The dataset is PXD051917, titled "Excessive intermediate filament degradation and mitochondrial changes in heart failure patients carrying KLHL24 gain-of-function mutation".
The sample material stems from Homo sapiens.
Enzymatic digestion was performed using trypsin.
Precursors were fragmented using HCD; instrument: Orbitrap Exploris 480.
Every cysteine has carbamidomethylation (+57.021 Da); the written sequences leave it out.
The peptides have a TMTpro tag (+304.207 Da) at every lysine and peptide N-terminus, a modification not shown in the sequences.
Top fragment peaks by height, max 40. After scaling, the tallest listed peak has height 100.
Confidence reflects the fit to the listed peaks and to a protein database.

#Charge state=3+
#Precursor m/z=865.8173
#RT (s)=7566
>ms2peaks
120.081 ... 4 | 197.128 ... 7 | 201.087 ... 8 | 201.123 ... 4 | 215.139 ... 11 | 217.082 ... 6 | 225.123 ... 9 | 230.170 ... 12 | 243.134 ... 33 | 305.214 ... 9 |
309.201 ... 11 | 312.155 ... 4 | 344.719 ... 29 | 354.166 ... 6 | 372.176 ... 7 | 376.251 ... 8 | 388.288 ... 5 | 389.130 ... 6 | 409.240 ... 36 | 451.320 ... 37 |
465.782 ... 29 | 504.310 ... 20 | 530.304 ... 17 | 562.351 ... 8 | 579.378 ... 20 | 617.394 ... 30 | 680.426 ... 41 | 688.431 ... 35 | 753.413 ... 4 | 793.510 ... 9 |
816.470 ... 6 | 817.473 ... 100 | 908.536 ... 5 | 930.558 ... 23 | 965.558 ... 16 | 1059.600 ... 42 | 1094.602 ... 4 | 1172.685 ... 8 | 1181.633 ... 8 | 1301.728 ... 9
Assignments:
y1 +K	451.32
y2 +Q	579.38
y3 +T	680.43
y4 +I	793.51
y5 +D	908.54
y6 +G	965.56
y7 +E	1094.60
y8 +S	1181.63
b1 +A	376.25
b2 +Q	504.31
b3 +L	617.39
b4 +A	688.43
b5 +E	817.47
b6 +L	930.56
b7 +E	1059.60
b8 +L	1172.69
b9 +E	1301.73
y2-NH3	562.35
int(IT-H2O)	197.13
int(AE)	201.09
int(LS)	201.12
int(IT)	215.14
int(SE)	217.08
int(EL-H2O)	225.12
int(EL)	243.13
int(ELE-H2O)	354.17
int(ELE)	372.18
int(SEGD)	389.13
cleaved tag	305.21
Peptide call: AQLAELELELSEGDITQK
Confidence: 0.99
Calculated mass: 2594.4300 Da
Mass error: +0.0 ppm
Matched intensity: 77%
Bonds covered: 17 of 17
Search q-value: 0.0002
From protein: Disco-interacting protein 2 homolog B (DIP2B, Q9P265)
Protein positions: 22-39
Stretches of unproven order: none